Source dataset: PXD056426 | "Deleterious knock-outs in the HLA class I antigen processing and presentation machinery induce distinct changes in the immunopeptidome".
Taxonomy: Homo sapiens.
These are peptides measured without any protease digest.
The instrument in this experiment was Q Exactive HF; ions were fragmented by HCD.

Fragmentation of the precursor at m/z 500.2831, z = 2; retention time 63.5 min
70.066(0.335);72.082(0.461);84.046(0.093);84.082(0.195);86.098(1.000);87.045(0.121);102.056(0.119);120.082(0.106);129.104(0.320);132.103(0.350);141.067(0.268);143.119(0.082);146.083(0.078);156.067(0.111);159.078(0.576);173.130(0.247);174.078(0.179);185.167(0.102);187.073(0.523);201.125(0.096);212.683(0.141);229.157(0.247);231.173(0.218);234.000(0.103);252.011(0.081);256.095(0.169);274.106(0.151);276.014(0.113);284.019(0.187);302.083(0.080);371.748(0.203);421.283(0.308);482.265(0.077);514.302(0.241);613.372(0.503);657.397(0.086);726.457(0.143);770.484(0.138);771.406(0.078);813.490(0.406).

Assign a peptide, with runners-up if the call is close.
GESLVREPL
Reliability: near certain
Not ruled out: -

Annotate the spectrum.
70.066: P immonium, 72.082: V immonium, 84.046: E-H2O immonium, 86.098: L/I immonium, 102.056: E immonium, 132.103: y1, 159.078: a2, 173.130: int(SL-CO), 187.073: b2, 201.125: int(SL), 229.157: y2, 256.095: b3-H2O, 274.106: b3, 514.302: y4, 613.372: y5, 726.457: y6, 771.406: b7, 813.490: y7

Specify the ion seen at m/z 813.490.
The peak at m/z 813.490 is y7: the last 7 residues (SLVREPL), charge 1+.

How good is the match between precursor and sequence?
Error +12.0 ppm vs. calculated m/z 500.2771.

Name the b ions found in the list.
b2, b3 and b7.